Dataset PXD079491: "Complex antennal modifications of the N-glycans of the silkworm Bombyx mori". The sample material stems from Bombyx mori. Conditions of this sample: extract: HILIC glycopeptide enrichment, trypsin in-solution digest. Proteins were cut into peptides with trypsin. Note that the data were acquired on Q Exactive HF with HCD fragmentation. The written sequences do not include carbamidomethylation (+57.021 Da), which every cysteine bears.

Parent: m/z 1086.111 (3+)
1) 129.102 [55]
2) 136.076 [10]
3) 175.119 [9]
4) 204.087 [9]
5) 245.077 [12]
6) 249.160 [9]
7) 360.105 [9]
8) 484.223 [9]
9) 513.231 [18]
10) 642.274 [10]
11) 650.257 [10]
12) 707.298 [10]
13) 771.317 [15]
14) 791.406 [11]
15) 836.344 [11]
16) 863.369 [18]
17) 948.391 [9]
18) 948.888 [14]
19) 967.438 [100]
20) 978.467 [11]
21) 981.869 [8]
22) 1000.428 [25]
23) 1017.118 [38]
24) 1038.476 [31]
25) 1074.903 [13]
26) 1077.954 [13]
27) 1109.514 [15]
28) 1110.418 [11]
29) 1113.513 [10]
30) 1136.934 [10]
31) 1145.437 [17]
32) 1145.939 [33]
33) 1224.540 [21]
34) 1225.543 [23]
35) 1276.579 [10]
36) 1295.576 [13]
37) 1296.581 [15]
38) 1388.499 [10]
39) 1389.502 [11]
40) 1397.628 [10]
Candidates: no confident match